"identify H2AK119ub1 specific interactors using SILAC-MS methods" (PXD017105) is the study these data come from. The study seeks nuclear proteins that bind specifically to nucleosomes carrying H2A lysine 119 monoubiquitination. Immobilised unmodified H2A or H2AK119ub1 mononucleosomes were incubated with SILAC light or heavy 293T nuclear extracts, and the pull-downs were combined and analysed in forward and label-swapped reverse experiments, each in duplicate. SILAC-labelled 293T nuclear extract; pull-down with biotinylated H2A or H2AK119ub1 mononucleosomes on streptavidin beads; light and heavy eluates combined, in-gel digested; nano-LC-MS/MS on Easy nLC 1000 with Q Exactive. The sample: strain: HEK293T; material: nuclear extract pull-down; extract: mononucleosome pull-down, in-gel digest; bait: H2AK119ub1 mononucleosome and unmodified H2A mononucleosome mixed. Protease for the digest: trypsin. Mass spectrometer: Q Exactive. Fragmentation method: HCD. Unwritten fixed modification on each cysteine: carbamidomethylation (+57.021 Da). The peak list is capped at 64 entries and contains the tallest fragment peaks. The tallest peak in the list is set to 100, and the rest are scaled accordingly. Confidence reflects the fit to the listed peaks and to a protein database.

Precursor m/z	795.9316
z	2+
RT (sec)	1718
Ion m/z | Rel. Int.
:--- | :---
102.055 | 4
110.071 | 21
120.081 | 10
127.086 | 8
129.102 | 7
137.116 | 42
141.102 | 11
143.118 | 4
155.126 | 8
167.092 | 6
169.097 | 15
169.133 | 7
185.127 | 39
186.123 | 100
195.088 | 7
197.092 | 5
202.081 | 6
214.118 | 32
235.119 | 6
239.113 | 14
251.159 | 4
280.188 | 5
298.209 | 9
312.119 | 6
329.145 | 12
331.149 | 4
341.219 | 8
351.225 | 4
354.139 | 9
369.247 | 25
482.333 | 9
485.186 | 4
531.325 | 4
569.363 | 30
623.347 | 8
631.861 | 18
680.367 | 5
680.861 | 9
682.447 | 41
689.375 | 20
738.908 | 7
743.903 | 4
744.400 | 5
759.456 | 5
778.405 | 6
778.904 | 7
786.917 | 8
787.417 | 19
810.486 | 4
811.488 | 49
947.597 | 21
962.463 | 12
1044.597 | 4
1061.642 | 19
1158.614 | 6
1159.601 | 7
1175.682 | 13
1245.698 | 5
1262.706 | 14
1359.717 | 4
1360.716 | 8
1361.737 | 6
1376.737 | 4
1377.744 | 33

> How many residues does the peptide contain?
Residue count: 14.

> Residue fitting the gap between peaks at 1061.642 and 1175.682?
It works out to 114.040, which fits asparagine (N) (residue mass 114.043).

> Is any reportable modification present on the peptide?
Yes, it bears a heavy SILAC label on K7 and a heavy SILAC label on R14.

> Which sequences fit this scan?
{"NVDSNNK(+8)ELSIAIR(+10)": 0.99}

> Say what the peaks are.
102.06 immonium E, 185.13 y1, 186.12 a2, 197.09 b2-NH3, 202.08 internal SN, 214.12 b2, 251.16 internal NK(+8), 298.21 y2, 312.12 b3-NH3, 329.15 b3, 369.25 y3, 482.33 y4, 531.33 y9++, 569.36 y5, 623.35 y11-NH3++, 631.86 y11++, 680.37 y12-H2O++, 680.86 y12-NH3++, 682.45 y6, 689.38 y12++, 738.91 y13++, 786.92 prec-H2O++, 787.42 prec-NH3++, 811.49 y7, 947.60 y8, 1061.64 y9, 1175.68 y10, 1245.70 y11-NH3, 1262.71 y11, 1360.72 y12-NH3, 1377.74 y12

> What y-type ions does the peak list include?
y1, y2, y3, y4, y5, y6, y7, y8, y9, y10, y11, y12 and y13.

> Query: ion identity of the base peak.
The signal at m/z 186.123 is annotated a2: the first 2 residues (NV), charge 1+, minus CO.